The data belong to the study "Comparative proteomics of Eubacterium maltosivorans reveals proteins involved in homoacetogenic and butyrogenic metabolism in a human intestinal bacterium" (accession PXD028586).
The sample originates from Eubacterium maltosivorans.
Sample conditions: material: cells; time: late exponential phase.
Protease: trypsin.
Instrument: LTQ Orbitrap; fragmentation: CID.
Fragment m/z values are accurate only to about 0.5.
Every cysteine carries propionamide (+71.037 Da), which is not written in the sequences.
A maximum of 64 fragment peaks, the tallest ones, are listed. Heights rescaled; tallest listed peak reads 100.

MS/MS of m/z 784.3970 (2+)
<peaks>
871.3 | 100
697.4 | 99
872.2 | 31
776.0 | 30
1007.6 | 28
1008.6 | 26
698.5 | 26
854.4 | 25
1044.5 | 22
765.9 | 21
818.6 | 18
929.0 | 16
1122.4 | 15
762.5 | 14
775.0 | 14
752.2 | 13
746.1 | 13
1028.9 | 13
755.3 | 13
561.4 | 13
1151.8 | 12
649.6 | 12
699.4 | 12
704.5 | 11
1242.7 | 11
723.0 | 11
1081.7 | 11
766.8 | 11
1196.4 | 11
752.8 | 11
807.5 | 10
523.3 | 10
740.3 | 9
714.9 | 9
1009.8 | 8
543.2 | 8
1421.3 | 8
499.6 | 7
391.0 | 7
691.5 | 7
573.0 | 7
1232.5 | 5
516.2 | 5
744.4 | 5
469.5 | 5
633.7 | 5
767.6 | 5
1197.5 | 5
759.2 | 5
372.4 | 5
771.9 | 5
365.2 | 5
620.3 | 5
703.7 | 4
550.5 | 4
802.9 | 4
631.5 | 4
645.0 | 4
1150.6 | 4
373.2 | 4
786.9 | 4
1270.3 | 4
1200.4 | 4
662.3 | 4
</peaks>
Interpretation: VAM(+15.99)QDPNVPIDPQK
Posterior probability: 99%
PTMs: oxidation on M3
Formula: C67H110N18O23S
Backbone bonds with an ion: 5 of 13
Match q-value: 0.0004
Protein match: ABC transporter substrate-binding protein (CPZ25_008150, A0A4P9C9G0)
Location: 41-54
Observed mass: 1566.779 Da
Matched peaks: 871.3 = b8, 697.4 = y6, 872.2 = b8 iso1, 1007.6 = y9, 698.5 = y6 iso1, 854.4 = b8-NH3, 1122.4 = y10, 755.3 = b7-NH3, 561.4 = b5, 1081.7 = b10, 1196.4 = b11, 543.2 = b5-H2O, 1232.5 = y11-H2O, 744.4 = a7, 1197.5 = b11 iso1, 372.4 = y3